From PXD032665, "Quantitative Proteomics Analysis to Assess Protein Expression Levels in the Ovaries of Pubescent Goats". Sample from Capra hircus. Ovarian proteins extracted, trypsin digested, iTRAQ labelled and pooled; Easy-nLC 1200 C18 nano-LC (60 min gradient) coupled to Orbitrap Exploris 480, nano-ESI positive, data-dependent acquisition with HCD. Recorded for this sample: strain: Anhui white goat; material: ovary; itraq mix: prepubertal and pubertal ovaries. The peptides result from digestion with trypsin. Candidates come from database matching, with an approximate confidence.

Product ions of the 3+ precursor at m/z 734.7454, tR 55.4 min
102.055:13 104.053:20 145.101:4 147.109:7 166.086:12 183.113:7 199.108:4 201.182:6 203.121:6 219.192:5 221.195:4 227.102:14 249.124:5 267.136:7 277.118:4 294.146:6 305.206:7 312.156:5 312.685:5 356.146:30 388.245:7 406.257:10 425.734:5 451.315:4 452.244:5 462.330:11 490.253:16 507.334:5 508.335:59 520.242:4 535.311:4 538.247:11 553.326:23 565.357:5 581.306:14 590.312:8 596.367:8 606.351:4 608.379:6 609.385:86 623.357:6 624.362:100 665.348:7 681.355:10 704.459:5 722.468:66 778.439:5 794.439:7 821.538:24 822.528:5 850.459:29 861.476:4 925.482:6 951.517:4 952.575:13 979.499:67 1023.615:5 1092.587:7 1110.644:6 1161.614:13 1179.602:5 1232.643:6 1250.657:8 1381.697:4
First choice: not identified
Measured neutral mass: 2201.214 Da